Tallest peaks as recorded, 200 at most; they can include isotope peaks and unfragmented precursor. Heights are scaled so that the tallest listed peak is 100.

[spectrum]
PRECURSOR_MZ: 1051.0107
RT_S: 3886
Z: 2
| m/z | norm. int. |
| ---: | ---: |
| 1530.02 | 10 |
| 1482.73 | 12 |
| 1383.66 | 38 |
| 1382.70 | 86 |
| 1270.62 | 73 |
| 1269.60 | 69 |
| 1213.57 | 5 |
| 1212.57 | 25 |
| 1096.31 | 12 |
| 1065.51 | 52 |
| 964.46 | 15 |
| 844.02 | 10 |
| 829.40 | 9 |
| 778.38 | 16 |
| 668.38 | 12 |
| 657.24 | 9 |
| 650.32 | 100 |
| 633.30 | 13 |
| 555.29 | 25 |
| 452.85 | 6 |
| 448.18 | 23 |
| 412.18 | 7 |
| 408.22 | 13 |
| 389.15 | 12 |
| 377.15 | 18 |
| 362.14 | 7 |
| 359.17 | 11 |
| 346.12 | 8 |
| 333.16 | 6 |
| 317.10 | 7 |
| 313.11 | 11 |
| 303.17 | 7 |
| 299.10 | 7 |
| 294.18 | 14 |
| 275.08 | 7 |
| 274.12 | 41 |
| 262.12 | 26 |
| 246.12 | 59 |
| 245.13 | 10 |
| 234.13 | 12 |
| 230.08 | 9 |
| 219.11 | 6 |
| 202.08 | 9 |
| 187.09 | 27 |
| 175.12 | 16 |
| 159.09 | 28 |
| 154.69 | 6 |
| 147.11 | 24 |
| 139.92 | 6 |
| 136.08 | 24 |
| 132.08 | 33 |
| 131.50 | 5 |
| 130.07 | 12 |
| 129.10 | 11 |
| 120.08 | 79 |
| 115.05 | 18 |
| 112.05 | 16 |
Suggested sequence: AAFNDTVLGFTWQPSYQR, 99%
Modifications: none
Monoisotopic mass: 2100.0065 Da
Precursor error: +0.2 ppm
Intensity explained: 51%
Bonds covered: 9 of 17
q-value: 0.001
From protein: Uncharacterized protein (FUT82_14460, A0A0B7GZG6)
Residues: 101-118
Order taken from the database: A1-V7, P14-Y16
Identified fragments:
120.08 immonium F
136.08 immonium Y
159.09 immonium W
175.12 y_1+
202.08 ND-CO internal
219.11 AF internal
230.08 ND internal
262.12 FN internal
303.17 y_2+
377.15 FND internal
448.18 AFND internal
633.30 y_5-NH3+
650.32 y_5+
778.38 y_6+
964.46 y_7+
1065.51 y_8+
1212.57 y_9+
1213.57 y_9+ iso1
1269.60 y_10+
1382.70 y_11+

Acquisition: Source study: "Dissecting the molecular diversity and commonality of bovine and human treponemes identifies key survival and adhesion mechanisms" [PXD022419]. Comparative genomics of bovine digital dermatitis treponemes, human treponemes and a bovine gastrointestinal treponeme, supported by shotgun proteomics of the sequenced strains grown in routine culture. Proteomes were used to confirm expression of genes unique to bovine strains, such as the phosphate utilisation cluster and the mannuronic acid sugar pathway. Recorded for this sample: organism: Treponema pedis; material: cell pellet. For digestion, trypsin was used. Mass spectrometer used: Q Exactive.